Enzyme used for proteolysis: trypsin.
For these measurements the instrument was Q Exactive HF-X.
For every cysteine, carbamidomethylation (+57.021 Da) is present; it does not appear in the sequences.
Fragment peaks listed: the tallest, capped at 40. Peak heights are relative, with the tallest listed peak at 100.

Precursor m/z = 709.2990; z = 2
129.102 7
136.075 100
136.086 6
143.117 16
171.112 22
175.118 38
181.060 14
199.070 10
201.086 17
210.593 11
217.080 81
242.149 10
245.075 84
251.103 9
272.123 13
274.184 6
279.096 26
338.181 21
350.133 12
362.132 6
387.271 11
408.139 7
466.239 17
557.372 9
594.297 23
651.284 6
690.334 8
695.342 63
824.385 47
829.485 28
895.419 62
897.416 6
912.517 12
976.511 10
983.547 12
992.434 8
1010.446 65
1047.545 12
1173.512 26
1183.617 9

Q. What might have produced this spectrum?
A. DEYDAETQQYR (prob. 0.99)

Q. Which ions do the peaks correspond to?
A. {"175.118": "y1", "338.181": "y2", "466.239": "y3", "594.297": "y4", "695.342": "y5", "824.385": "y6", "895.419": "y7", "1010.446": "y8", "1173.512": "y9", "245.075": "b2", "408.139": "b3", "992.434": "y8-H2O", "217.080": "a2", "201.086": "internal AE", "251.103": "internal YD-CO", "279.096": "internal YD", "350.133": "internal YDA", "136.075": "Y immonium"}
Probably mixed in: AVAEAM(ox)GSQAVIVR, charge 2, m/z 709.38; its peaks: b2 171.112, b3 242.149, y2 274.184, y3 387.271, y5 557.372, y8 829.485